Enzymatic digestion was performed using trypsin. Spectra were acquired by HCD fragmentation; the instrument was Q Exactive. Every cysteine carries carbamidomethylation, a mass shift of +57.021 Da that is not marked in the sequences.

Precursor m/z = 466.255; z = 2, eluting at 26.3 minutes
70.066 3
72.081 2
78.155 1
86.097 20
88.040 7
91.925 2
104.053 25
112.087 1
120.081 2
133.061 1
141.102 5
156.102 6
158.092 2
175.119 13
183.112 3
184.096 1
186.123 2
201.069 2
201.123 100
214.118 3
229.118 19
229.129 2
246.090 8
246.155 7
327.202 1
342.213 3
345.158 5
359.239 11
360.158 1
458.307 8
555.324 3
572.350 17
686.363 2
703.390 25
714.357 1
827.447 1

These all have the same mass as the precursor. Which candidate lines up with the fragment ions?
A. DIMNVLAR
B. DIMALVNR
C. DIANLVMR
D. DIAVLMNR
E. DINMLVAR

Select A (DIMNVLAR).

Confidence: 99%
Explained peaks:
72.081,immonium V
86.097,immonium L/I
88.040,a1+
104.053,immonium M
112.087,immonium R-NH3
158.092,y1-NH3+
175.119,y1+
186.123,int NV-CO
201.123,a2+
214.118,int NV
229.118,b2+
229.129,y2-NH3+
246.090,int MN
246.155,y2+
327.202,int NVL
342.213,y3-NH3+
345.158,int MNV
359.239,y3+
360.158,b3+
458.307,y4+
555.324,y5-NH3+
572.350,y5+
703.390,y6+